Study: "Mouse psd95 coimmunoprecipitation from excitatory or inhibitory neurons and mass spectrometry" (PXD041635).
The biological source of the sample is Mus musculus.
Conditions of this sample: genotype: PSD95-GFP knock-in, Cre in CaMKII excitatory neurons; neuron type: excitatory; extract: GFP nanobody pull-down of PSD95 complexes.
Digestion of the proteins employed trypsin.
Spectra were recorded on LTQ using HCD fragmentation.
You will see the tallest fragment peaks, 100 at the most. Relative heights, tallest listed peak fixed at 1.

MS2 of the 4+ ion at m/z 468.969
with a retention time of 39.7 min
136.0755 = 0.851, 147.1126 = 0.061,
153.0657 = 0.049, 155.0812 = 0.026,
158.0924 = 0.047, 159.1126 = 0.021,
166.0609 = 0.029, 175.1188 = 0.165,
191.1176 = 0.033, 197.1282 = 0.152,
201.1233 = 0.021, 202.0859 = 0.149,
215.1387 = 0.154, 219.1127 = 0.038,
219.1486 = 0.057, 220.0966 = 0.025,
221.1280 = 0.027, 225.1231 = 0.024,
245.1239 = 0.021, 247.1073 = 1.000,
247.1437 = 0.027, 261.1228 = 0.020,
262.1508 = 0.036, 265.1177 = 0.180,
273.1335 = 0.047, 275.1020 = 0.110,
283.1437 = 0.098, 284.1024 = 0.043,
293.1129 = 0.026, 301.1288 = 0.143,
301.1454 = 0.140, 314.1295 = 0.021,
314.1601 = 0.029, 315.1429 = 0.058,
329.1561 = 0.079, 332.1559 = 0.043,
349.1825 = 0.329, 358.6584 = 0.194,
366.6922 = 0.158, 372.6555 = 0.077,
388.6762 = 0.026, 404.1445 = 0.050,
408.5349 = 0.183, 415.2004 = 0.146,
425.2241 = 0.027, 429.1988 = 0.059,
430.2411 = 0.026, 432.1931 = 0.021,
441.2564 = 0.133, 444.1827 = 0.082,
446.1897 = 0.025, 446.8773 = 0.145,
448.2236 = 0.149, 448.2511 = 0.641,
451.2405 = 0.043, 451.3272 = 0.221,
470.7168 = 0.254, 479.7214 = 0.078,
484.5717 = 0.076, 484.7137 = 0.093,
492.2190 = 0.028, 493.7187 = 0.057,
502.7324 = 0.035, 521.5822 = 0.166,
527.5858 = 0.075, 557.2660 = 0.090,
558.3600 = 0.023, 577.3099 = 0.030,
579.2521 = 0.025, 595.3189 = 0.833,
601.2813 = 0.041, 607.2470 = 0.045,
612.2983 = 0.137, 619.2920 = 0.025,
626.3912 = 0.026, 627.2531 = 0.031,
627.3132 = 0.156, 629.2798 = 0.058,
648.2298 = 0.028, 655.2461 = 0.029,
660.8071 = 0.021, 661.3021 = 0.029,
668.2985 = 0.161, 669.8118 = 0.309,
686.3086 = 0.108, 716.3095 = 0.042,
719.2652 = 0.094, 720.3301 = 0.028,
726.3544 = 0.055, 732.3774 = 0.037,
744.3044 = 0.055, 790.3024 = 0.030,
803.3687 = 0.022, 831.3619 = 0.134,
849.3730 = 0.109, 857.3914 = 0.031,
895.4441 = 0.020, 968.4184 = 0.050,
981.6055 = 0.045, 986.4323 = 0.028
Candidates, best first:
- EYEIDGRDYHFVSSR (confidence 0.99)
Modified residues: none
Molecular formula: C82H117N23O28
Share of listed intensity explained: 50%
Bonds covered: 12 of 14
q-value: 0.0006
Protein match: Disks large homolog 4 (Dlg4, Q62108)
Taxon: Mus musculus
Neutral mass: 1871.847 Da
Residues the ladder does not order: E1-Y2, G6-R7
Fragment matches: 136.0755 -> immonium Y; 158.0924 -> y(1)-NH3; 175.1188 -> y(1); 219.1486 -> int. FV-CO; 245.1239 -> y(2)-NH3; 247.1437 -> int. FV; 262.1508 -> y(2); 265.1177 -> a(2); 273.1335 -> int. YH-CO; 275.1020 -> b(2)-H2O; 293.1129 -> b(2); 301.1288 -> int. YH; 329.1561 -> int. DGR; 332.1559 -> y(3)-NH3; 349.1825 -> y(3); 366.6922 -> y(6)(2+); 404.1445 -> b(3)-H2O; 408.5349 -> y(10)(3+); 430.2411 -> y(4)-H2O; 432.1931 -> b(7)(2+); 444.1827 -> int. DGRD; 446.8773 -> y(11)(3+); 448.2236 -> y(7)(2+); 448.2511 -> y(4); 484.5717 -> y(12)(3+); 492.2190 -> int. GRDY; 527.5858 -> y(13)(3+); 577.3099 -> y(5)-H2O; 595.3189 -> y(5); 612.2983 -> y(10)(2+); 660.8071 -> y(11)-H2O(2+); 661.3021 -> y(11)-NH3(2+); 669.8118 -> y(11)(2+); 726.3544 -> y(12)(2+); 732.3774 -> y(6); 895.4441 -> y(7)